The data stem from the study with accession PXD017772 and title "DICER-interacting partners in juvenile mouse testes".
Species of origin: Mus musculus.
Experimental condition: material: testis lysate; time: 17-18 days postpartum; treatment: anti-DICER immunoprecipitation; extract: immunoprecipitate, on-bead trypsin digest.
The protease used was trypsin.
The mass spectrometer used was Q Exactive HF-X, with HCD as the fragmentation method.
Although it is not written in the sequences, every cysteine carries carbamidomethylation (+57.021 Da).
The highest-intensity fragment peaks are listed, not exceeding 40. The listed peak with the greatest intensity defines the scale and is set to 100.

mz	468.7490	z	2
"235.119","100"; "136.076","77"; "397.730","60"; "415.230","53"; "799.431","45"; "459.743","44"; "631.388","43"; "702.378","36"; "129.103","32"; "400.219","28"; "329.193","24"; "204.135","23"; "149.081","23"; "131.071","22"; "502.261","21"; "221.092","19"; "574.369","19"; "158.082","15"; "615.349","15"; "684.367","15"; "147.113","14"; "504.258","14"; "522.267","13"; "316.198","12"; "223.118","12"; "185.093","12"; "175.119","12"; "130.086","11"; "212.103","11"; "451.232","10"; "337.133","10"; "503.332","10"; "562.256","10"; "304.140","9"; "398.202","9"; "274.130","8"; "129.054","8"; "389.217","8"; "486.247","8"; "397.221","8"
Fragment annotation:
129.10 → y1-H2O
130.09 → y1-NH3
147.11 → y1
185.09 → int(PS)
204.14 → y2
212.10 → int(PN)
235.12 → b2
304.14 → b3-H2O
397.22 → y4-H2O
398.20 → y4-NH3
400.22 → y8 2+
415.23 → y4
459.74 → precursor-H2O 2+
502.26 → y5
504.26 → b5-H2O
522.27 → b5
615.35 → y6
684.37 → y7-H2O
702.38 → y7
799.43 → y8
Best hit: HPSLSPNGK
How sure: 99%
Precursor mass error: +1.0 ppm | Backbone bonds with an ion: 7 of 8 | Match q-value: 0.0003 | Source protein: 5-azacytidine-induced protein 2 (Azi2, Q9QYP6) | Precursor neutral mass: 935.483 Da